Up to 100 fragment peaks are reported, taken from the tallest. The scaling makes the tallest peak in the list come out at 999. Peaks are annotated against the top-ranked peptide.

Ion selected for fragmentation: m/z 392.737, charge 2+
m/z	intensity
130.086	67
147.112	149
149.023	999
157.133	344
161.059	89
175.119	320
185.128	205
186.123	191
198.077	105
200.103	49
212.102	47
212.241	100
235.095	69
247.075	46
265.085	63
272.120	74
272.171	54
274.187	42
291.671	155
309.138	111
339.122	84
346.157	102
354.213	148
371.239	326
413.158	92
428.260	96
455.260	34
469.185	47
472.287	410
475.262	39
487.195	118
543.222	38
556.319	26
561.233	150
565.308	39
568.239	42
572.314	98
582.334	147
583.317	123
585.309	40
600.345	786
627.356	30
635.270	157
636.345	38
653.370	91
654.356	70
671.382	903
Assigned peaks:
- y_1+ +R, 175.119
- y_2+ +V, 274.187
- y_3+ +P, 371.239
- y_4+ +T, 472.287
- y_5+ +Q, 600.345
- y_6+ +A, 671.382
- b_2+ +IA, 185.128
- y_3-NH3+, 354.213
- y_4-NH3+, 455.260
- y_5-H2O+, 582.334
- y_5-NH3+, 583.317
- y_5-H2O++, 291.671
- y_6-H2O+, 653.370
- y_6-NH3+, 654.356
- a_2+, 157.133
- int AQ, 200.103
Leading candidate: IAQTPVR - 99%
Mods: none
Molecular formula: C34H61N11O10
Bond coverage: 6 of 6
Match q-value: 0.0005
Protein: PHD and RING finger domain-containing protein 1 (Phrf1, A6H619)
Organism: Mus musculus
Precursor neutral mass: 783.459 Da
Residues whose order the peaks leave open: none

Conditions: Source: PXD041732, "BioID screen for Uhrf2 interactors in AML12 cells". The sample derives from Mus musculus. Sample conditions: strain: AML12; material: hepatocyte cell line cells; genotype: doxycycline-inducible Uhrf2-BioID; treatment: doxycycline + MG-132; dose: doxycycline 10 ug/ml, MG-132 5 uM; medium: DMEM, 10% FBS, 1% penicillin/streptomycin, 50 uM biotin; extract: streptavidin pull-down of biotinylated proteins. Proteolysis: trypsin. The data come from Q Exactive HF.